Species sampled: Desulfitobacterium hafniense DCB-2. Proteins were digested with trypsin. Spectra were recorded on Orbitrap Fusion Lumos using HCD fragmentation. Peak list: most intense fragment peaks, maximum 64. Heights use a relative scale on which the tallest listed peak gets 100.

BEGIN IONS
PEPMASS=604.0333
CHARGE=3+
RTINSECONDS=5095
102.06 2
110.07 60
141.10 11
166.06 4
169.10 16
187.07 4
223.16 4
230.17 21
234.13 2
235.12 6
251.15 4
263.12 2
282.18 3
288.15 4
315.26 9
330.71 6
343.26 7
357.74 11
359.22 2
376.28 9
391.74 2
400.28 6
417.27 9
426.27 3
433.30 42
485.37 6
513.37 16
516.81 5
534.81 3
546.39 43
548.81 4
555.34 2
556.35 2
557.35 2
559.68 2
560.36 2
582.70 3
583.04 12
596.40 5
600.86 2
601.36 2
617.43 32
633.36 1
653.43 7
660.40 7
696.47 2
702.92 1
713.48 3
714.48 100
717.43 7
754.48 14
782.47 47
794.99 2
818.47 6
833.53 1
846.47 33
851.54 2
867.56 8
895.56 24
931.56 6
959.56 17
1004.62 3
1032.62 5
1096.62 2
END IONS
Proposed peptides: {"[+229.1629]-IGLM[+15.9949]GEIHPALGK[+229.1629]": "confident, 99%"}
PTMs: a TMT 6/10/11-plex tag on the N-terminus, oxidation on M4 and a TMT 6/10/11-plex tag on K13
Theoretical neutral mass: 1809.0588 Da
Mass error: +10.6 ppm
Explained intensity: 86%
Backbone bonds with an ion: 12 of 12
Source protein: Phenylalanine--tRNA ligase beta subunit (pheT, B8G0L9)
Position in protein: 664-676
Observed mass: 1809.078 Da
Ion assignments: 102.06 = immonium E, 110.07 = immonium H, 141.10 = internal PA-CO, 169.10 = internal PA, 187.07 = internal GE, 223.16 = internal IH-CO, 230.17 = whole tag, 235.12 = internal HP, 251.15 = internal IH, 282.18 = internal PAL, 315.26 = a1, 343.26 = b1, 357.74 = y5²⁺, 376.28 = y1, 400.28 = b2, 426.27 = y6²⁺, 433.30 = y2, 485.37 = a3, 513.37 = b3, 546.39 = y3, 548.81 = b8²⁺, 582.70 = precursor-CH4SO³⁺, 596.40 = b4-CH4SO, 617.43 = y4, 653.43 = b5-CH4SO, 660.40 = b4, 714.48 = y5, 717.43 = b5, 782.47 = b6-CH4SO, 818.47 = a6, 846.47 = b6, 851.54 = y6, 895.56 = b7-CH4SO, 931.56 = a7, 959.56 = b7, 1032.62 = b8-CH4SO, 1096.62 = b8